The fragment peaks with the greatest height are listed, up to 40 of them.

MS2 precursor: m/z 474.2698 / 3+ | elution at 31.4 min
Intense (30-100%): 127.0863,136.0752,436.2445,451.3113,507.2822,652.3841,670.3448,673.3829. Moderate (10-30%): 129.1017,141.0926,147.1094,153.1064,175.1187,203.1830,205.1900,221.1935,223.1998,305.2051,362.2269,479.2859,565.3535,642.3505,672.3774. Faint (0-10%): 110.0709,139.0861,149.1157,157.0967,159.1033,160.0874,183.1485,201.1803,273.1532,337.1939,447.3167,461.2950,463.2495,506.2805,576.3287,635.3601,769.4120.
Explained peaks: [(451.3113, "y1 +K(itraq8)"), (565.3535, "y2 +N"), (652.3841, "y3 +S"), (436.2445, "b1 +(itraq8)-M"), (507.2822, "b2 +A"), (670.3448, "b3 +Y"), (769.4120, "b4 +V"), (635.3601, "y3-NH3"), (479.2859, "a2"), (642.3505, "a3"), (136.0752, "immonium Y")]
Possible sequences:
- (itraq8)-MAYVSNK(itraq8) - confident, 99%
PTMs: an iTRAQ 8-plex tag on the N-terminus and an iTRAQ 8-plex tag on K7; Chemical formula: C49[13C]14H105N15[15N]2O17S; Calculated mass: 1419.8005 Da; Intensity explained: 52%; Bonds covered: 6 of 6; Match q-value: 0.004; Measured neutral mass: 1419.788 Da; Cleavage: one end was not made by the enzyme; Order not shown by the fragments: none

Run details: The sample was prepared from Penaeus vannamei. Conditions of this sample: material: hepatopancreas; treatment: white spot syndrome virus infection; time: 12 h post infection. The proteins underwent trypsin digestion. The instrument in this experiment was Q Exactive HF.